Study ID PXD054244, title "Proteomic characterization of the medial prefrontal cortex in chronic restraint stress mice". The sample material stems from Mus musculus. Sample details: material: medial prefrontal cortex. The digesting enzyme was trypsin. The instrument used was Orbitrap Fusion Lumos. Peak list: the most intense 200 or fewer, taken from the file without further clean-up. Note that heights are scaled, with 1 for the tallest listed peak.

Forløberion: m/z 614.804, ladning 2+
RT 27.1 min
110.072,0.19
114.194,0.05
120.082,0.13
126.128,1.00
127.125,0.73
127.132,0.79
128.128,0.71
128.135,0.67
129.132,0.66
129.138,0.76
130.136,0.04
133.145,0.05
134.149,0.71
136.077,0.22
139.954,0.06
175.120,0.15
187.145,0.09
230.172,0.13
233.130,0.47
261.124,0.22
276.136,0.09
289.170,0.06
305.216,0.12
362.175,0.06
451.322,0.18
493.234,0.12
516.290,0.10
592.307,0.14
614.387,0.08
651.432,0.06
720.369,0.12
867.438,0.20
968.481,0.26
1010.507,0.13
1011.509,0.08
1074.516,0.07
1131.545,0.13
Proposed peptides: {"PYTFQVSSGSR": "99%"}
Chemical formula: C54H81N15O18
Calculated monoisotopic mass: 1227.5884 Da
Matched intensity: 23%
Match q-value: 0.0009
Observed mass: 1227.593 Da
Order not shown by the fragments: S7-S10
Assigned peaks: 233.130 a2, 968.481 y9, 261.124 b2, 136.077 immonium Y, 867.438 y8, 175.120 y1, 592.307 y6, 1131.545 y10, 120.082 immonium F, 493.234 y5, 720.369 y7, 362.175 b3